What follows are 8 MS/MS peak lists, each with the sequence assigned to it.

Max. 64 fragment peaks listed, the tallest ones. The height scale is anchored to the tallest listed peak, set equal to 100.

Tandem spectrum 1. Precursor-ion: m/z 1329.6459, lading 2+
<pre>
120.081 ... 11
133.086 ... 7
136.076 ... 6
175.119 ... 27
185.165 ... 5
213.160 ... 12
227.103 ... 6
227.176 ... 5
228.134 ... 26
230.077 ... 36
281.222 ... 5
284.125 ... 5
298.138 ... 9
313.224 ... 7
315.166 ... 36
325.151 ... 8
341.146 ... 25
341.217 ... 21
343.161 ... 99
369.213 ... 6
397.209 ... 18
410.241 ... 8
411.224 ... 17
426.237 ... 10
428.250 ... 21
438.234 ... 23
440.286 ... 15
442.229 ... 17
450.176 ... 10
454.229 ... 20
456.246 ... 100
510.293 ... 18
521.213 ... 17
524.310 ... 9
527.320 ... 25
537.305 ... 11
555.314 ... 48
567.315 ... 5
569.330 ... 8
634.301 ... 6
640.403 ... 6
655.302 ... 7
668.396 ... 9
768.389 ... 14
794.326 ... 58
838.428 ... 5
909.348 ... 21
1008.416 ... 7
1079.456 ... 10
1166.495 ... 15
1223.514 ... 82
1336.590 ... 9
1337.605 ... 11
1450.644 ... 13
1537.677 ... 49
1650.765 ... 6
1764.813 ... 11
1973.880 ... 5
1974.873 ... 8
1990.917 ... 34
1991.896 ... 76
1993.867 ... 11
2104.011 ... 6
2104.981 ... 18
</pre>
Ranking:
1) DGGLLVLPENISNIGSAVDC[Carbamidomethyl]LAC[Carbamidomethyl]DR, probability 99%
Mods: carbamidomethylation on C20 and carbamidomethylation on C23
Taxon: Spodoptera frugiperda
Ions assigned:
y1 175.12
int LV-CO 185.17
int LV 213.16
int PE 227.10
int LL 227.18
int NI 228.13
b3 230.08
a4 315.17
b4-H2O 325.15
int PEN 341.15
int GGLL 341.22
b4 343.16
a5 428.25
b5-H2O 438.23
y3 450.18
int LPEN 454.23
b5 456.25
y4 521.21
a6 527.32
b6-H2O 537.31
b6 555.31
y5 634.30
a7 640.40
int PENISN 655.30
b7 668.40
y6 794.33
y7 909.35
y8 1008.42
y9 1079.46
y10 1166.50
y11 1223.51
y12 1336.59
y12 13C 1337.61
y13 1450.64
y14 1537.68
y15 1650.77
y16 1764.81
y18-NH3 1973.88
y18-NH3 13C 1974.87
y18 1990.92
y19 2104.01

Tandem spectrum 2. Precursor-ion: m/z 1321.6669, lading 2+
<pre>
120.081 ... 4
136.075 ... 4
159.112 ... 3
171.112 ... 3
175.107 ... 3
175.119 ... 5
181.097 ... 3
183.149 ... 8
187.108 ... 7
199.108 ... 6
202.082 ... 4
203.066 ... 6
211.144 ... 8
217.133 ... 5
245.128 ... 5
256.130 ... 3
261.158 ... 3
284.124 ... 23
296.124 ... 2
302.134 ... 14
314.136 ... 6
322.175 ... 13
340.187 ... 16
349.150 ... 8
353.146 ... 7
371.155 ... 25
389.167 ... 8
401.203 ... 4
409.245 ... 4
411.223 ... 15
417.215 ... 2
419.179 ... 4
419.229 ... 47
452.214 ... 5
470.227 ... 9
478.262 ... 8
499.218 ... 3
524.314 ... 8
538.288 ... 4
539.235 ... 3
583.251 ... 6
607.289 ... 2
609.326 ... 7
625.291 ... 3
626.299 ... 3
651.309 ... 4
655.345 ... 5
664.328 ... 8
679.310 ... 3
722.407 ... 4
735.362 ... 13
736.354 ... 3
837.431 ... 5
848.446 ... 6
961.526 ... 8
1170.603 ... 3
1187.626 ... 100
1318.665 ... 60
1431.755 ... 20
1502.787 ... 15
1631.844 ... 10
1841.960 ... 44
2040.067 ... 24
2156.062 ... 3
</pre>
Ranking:
1) DSVSVDPTPLEAIMPELIAGETTTR, probability 99%
Mods: none
Taxon: Spodoptera frugiperda
Ions assigned:
int SV-CO 159.11
int PT-CO 171.11
y1 175.12
int PT-H2O 181.10
int PL-CO 183.15
int SV 187.11
int PT 199.11
b2 203.07
int PL 211.14
b3-H2O 284.12
int DPT-H2O 296.12
b3 302.13
int DPT 314.14
int PLE-H2O 322.18
int PLE 340.19
b4-H2O 371.16
b4 389.17
int VSVD 401.20
int PTPL 409.25
int PLEA 411.22
b5-H2O 470.23
y4 478.26
int PTPLE 538.29
int PTPLEA 609.33
int PLEAIM 655.35
y6 664.33
y7 735.36
y8 848.45
y9 961.53
y11-NH3 1170.60
y11 1187.63
y12 1318.67
y13 1431.76
y14 1502.79
y15 1631.84
y17 1841.96
y19 2040.07

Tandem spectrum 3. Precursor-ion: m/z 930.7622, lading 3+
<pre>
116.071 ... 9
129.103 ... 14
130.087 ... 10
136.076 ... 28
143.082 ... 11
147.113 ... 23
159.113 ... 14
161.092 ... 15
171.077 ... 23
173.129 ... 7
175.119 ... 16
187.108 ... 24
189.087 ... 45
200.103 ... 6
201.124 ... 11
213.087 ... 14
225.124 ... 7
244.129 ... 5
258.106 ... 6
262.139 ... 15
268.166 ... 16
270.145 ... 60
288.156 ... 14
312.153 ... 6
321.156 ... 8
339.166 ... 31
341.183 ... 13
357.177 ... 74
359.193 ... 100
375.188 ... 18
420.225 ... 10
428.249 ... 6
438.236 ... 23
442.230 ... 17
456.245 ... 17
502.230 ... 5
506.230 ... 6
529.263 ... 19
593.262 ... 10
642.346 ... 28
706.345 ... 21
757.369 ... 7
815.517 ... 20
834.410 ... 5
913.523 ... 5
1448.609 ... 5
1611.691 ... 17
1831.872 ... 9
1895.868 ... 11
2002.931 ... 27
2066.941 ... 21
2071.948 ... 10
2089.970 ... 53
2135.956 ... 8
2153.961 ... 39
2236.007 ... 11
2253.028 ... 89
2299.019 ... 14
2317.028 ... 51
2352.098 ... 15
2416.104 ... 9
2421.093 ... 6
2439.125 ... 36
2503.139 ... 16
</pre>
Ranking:
1) STVSVYSGNSNSSSDRDILDLSM[Oxidation]PDK, probability 99%
Mods: oxidation on M23
Ions assigned:
y1-H2O 129.10
y1-NH3 130.09
imm. Y 136.08
y1 147.11
int VS-CO 159.11
a2 161.09
b2-H2O 171.08
int TV-CO 173.13
int VS 187.11
b2 189.09
int TV 201.12
int PD 213.09
y2-H2O 244.13
y2 262.14
b3-H2O 270.15
b3 288.16
y3-H2O 341.18
b4-H2O 357.18
y3 359.19
b4 375.19
y4-CH4SO 442.23
b5-H2O 456.25
y4 506.23
y5-CH4SO 529.26
y5 593.26
y6-CH4SO 642.35
y6 706.35
y7-CH4SO 757.37
b16-NH3 1611.69
y17-CH4SO 1831.87
y17 1895.87
y19-CH4SO 2002.93
y19 2066.94
y20-CH4SO 2089.97
y20-H2O 2135.96
y20 2153.96
y21-CH4SO 2253.03
y21-H2O 2299.02
y21 2317.03
y22-CH4SO 2352.10
y22 2416.10
y23-CH4SO 2439.13
y23 2503.14

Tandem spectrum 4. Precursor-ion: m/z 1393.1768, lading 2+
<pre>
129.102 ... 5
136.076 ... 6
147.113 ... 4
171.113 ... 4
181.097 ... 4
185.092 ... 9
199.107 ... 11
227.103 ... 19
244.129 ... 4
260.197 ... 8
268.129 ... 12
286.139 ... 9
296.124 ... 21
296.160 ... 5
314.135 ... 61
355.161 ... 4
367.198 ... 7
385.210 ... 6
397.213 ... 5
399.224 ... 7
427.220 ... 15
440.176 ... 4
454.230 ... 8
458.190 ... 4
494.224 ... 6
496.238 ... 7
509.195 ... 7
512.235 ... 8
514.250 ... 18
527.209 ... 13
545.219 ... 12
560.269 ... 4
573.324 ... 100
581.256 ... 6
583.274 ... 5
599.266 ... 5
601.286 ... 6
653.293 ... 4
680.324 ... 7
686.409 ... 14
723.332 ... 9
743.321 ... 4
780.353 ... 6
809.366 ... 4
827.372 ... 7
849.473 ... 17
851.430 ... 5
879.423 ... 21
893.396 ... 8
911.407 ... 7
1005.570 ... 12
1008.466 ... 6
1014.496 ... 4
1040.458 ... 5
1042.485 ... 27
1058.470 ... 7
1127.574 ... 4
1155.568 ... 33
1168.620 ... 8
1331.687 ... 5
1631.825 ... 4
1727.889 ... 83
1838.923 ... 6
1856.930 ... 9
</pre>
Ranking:
1) SGSPESPTSVEPPTTYYGVYIPSEIK, probability 99%
Mods: none
Ions assigned:
y1-H2O 129.10
imm. Y 136.08
y1 147.11
int PT-CO 171.11
int PT-H2O 181.10
int SP 185.09
int PT 199.11
int PE 227.10
y2 260.20
int SPT-H2O 268.13
int SPT 286.14
int SPE-H2O 296.12
int PPT 296.16
int SPE 314.14
int PTSV 385.21
int IPSE 427.22
b5-H2O 440.18
b5 458.19
int PESPT 512.24
int PTSVE 514.25
b6-H2O 527.21
b6 545.22
int PPTTY 560.27
y5 573.32
int PESPTS 599.27
y6 686.41
int PPTTYY 723.33
b8 743.32
y7 849.47
b10-H2O 911.41
y9 1005.57
b11-H2O 1040.46
b11 1058.47
y10 1168.62
y11 1331.69
y15 1727.89
y16-H2O 1838.92
y16 1856.93

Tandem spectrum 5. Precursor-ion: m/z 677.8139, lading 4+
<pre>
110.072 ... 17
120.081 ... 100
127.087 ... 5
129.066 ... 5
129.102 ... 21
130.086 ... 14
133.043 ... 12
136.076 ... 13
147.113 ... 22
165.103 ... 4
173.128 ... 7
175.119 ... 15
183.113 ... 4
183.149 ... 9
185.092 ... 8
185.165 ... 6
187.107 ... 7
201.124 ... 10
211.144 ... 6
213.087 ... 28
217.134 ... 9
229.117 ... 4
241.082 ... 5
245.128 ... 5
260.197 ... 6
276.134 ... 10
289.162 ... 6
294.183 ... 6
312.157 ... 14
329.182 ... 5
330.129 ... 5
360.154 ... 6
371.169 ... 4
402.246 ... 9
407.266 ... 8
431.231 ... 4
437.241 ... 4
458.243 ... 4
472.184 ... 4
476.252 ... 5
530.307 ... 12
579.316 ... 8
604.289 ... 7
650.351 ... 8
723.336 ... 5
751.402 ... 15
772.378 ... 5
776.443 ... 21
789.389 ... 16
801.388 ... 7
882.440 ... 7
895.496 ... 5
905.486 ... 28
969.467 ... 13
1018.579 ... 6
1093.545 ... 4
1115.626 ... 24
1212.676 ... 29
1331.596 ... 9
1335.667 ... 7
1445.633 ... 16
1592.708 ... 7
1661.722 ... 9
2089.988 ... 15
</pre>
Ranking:
1) FPDVC[Carbamidomethyl]PSGNRPNHNFSMTAGDFLK, probability 99%
Mods: carbamidomethylation on C5
Taxon: Spodoptera frugiperda
Ions assigned:
imm. H 110.07
imm. F 120.08
y1-H2O 129.10
y1-NH3 130.09
imm. C(cam) 133.04
y1 147.11
a2 217.13
b2 245.13
y2 260.20
int PDV 312.16
b3 360.15
y3 407.27
int PDVC[Carbamidomethyl] 472.18
y5 579.32
y6 650.35
y7 751.40
y8 882.44
y9 969.47
b14 1592.71
y19 2089.99

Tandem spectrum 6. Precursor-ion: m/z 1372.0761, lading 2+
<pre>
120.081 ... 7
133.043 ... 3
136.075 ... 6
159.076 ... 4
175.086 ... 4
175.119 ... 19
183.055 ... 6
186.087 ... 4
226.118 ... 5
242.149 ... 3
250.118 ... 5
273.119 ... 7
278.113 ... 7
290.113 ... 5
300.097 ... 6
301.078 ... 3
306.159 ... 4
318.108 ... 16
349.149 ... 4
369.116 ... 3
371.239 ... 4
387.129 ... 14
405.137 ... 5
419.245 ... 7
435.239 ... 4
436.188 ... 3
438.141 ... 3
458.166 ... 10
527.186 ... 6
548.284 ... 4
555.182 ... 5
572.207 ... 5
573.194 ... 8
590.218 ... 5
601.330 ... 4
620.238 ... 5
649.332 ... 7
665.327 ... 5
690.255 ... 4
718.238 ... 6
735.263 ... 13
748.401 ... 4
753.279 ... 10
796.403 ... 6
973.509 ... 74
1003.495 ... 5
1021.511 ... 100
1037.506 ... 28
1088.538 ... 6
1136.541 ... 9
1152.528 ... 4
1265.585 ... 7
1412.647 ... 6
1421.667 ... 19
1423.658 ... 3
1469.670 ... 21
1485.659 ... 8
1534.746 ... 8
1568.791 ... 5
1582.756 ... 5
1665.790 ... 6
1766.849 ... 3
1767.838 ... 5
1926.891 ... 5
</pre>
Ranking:
1) DW[Oxidation]SANYC[Carbamidomethyl]TM[Oxidation]LGFEDPQFTELMR, probability 99%
Mods: oxidation on W2, carbamidomethylation on C7 and oxidation on M9
Taxon: Spodoptera frugiperda
Ions assigned:
imm. F 120.08
imm. C(cam) 133.04
imm. Y 136.08
int SA 159.08
y1 175.12
int AN 186.09
int PQ 226.12
int NY-CO 250.12
int SAN 273.12
int NY 278.11
a2 290.11
b2-H2O 300.10
y2 306.16
b2 318.11
int ANY 349.15
b3-H2O 387.13
b3 405.14
y3 419.25
int NYC[Carbamidomethyl] 438.14
b4-H2O 458.17
y4 548.28
b5-H2O 572.21
b5-NH3 573.19
b5 590.22
y5 649.33
b6 753.28
y6 796.40
y8-H2O 1003.50
y8 1021.51
y9 1136.54
y10 1265.59
y11 1412.65
y12 1469.67
y13 1582.76
y14-CH4SO 1665.79
y15-CH4SO 1766.85
y15-CH4SO 13C 1767.84

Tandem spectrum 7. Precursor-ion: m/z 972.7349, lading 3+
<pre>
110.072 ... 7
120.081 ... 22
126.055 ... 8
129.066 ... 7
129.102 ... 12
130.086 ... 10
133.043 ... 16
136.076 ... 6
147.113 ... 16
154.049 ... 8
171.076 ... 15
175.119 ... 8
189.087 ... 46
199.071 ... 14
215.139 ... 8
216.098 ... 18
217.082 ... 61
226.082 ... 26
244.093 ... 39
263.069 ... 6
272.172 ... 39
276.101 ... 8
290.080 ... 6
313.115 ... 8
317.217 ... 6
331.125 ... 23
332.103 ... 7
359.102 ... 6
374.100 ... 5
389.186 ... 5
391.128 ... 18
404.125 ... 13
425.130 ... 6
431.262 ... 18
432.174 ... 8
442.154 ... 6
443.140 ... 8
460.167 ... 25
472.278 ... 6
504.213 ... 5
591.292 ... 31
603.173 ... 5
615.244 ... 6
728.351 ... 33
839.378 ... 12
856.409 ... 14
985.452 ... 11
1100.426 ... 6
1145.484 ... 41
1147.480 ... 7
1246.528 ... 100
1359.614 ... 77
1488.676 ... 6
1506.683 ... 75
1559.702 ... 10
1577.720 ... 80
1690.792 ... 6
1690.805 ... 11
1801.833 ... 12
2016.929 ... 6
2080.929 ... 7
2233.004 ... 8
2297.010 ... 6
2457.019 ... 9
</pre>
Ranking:
1) SENEC[Carbamidomethyl]SEDM[Oxidation]QLAFLTC[Carbamidomethyl]EQHC[Carbamidomethyl]GGGLK, probability 99%
Mods: carbamidomethylation on C5, oxidation on M9, carbamidomethylation on C16 and carbamidomethylation on C20
Ions assigned:
imm. H 110.07
imm. F 120.08
y1-H2O 129.10
y1-NH3 130.09
imm. C(cam) 133.04
y1 147.11
a2 189.09
b2-H2O 199.07
int LT 215.14
int EN-CO 216.10
b2 217.08
int EN-H2O 226.08
int EN 244.09
int DM[Oxidation] 263.07
int M[Oxidation]Q 276.10
int EC[Carbamidomethyl] 290.08
b3-H2O 313.12
y3 317.22
b3 331.13
int C[Carbamidomethyl]GGG 332.10
int M[Oxidation]QL 389.19
int DM[Oxidation]Q 391.13
int NEC[Carbamidomethyl] 404.13
y5 431.26
a4 432.17
b4-H2O 442.15
b4-NH3 443.14
b4 460.17
int DM[Oxidation]QL 504.21
y6 591.29
b5-NH3 603.17
y7 728.35
y8-NH3 839.38
y8 856.41
y9 985.45
y10 1145.48
y11 1246.53
y12 1359.61
y13-H2O 1488.68
y13 1506.68
y14-H2O 1559.70
y14 1577.72
y15 1690.81
y16-NH3 1801.83
y18-CH4SO 2016.93
y18 2080.93
y20-CH4SO 2233.00
y20 2297.01
y21 2457.02

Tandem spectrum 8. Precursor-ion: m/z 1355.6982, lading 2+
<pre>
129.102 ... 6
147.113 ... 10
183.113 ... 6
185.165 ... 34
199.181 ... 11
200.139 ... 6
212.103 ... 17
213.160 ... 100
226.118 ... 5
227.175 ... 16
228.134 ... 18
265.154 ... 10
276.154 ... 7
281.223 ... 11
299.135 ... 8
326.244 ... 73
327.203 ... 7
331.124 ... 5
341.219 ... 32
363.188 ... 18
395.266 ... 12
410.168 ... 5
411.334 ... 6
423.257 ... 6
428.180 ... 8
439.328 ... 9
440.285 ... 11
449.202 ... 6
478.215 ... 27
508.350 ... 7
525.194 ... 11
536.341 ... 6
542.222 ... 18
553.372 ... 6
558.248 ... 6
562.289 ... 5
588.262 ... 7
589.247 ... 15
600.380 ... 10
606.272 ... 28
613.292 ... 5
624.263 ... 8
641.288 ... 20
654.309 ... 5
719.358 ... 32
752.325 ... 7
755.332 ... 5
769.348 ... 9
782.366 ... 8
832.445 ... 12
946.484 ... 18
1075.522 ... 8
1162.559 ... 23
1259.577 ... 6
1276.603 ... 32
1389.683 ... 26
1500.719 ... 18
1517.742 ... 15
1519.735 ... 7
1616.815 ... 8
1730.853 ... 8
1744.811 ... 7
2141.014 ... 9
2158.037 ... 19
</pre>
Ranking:
1) IVILNPNSENVQLNSENLLQDSEK, probability 99%
Mods: none
Taxon: Spodoptera frugiperda
Ions assigned:
y1-H2O 129.10
y1 147.11
a2 185.17
int IL-CO 199.18
int LN-CO 200.14
int NP 212.10
b2 213.16
int IL 227.18
int LN 228.13
y2 276.15
int PNS 299.14
b3 326.24
int NSE 331.12
int ILN 341.22
y3 363.19
a4 411.33
int PNSE 428.18
b4 439.33
int VILN 440.29
y4 478.22
b5-NH3 536.34
int PNSEN 542.22
b5 553.37
y5-H2O 588.26
y5-NH3 589.25
y5 606.27
int PNSENV 641.29
y6 719.36
y7 832.45
y8 946.48
y9 1075.52
y10 1162.56
y11-NH3 1259.58
y11 1276.60
y12 1389.68
y13-NH3 1500.72
y13 1517.74
y14 1616.82
y15 1730.85
y19-NH3 2141.01
y19 2158.04

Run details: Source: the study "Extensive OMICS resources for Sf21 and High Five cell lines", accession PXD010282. The study's record names Spodoptera frugiperda and Trichoplusia ni. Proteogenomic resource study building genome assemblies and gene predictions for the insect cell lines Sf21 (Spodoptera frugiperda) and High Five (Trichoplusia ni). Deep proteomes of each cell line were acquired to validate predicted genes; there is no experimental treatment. Protease: trypsin. These are deconvoluted peaks, so an ion of higher charge, the precursor included, can appear at its 1+ m/z.